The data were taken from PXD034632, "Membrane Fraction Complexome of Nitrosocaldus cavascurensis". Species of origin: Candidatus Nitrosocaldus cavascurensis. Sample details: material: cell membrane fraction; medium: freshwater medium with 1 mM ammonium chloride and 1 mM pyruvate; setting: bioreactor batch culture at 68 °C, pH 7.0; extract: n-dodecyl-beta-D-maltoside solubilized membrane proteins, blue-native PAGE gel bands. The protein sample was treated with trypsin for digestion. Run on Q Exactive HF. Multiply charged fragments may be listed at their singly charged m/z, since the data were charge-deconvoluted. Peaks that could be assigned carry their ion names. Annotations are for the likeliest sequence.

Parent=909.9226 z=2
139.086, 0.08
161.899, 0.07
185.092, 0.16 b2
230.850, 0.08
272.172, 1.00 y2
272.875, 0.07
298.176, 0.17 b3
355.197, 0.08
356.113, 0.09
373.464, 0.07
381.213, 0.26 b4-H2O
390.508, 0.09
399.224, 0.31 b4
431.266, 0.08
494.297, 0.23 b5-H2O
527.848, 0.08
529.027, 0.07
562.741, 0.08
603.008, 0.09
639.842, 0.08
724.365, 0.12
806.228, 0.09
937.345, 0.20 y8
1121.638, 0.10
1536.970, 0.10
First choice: [Delta:H(2)C(2)]-TGLTLEQIDAM[Oxidation]GC[Carbamidomethyl]DPR
Certainty: low
Observed mass: 1817.831 Da